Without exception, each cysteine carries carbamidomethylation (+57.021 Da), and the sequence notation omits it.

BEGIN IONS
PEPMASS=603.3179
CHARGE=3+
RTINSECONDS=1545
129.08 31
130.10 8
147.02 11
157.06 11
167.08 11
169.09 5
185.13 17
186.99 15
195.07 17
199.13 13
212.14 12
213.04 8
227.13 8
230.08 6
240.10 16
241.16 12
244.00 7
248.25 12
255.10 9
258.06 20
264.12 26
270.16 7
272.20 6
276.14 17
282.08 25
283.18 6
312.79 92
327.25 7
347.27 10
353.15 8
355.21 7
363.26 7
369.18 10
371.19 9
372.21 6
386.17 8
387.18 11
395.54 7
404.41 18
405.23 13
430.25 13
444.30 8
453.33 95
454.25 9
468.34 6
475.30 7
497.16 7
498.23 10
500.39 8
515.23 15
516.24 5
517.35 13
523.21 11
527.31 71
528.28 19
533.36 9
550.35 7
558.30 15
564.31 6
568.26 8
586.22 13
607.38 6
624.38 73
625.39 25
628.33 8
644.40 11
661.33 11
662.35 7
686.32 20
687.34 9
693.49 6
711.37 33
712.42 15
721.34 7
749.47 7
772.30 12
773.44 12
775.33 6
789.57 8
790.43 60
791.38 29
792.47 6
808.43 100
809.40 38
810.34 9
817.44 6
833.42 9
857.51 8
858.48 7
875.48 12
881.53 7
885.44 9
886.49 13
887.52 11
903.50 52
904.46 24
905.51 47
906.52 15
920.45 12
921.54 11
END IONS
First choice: KFQEQELPPSPPSAPR - 99%
PTMs: none | Elemental formula: C81H126N22O25 | Mass error: +3.0 ppm | Backbone bonds with an ion: 12 of 15 | From protein: RAS related (RRAS, A0A8D0Q972) | Residues: 192-207 | Protein's organism: Sus scrofa
Assignments:
  272.20 y(2)+
  430.25 y(4)+
  527.31 y(5)+
  624.38 y(6)+
  312.79 y(6)++
  711.37 y(7)+
  808.43 y(8)+
  905.51 y(9)+
  453.33 y(9)++
  276.14 b(2)+
  533.36 b(4)+
  661.33 b(5)+
  790.43 b(6)+
  903.50 b(7)+
  817.44 b(15)++
  607.38 y(6)-NH3+
  693.49 y(7)-H2O+
  387.18 b(3)-NH3+
  885.44 b(7)-H2O+
  886.49 b(7)-NH3+
  248.25 a(2)+
  875.48 a(7)+
  528.28 y(5)+ 13C
  625.39 y(6)+ 13C
  712.42 y(7)+ 13C
  791.38 b(6)+ 13C
  809.40 y(8)+ 13C
  904.46 b(7)+ 13C
  906.52 y(9)+ 13C

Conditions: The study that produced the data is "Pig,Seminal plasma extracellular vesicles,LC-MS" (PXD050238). Sample from Sus scrofa domesticus. Conditions of this sample: strain: Yorkshire; material: seminal plasma extracellular vesicles; extract: ultracentrifugation-isolated vesicles, urea lysis, FASP trypsin digest. Cleavage enzyme: trypsin. Acquisition details: instrument Orbitrap Fusion, fragmentation HCD. Fragment masses are of low resolution, good to about 0.5 m/z.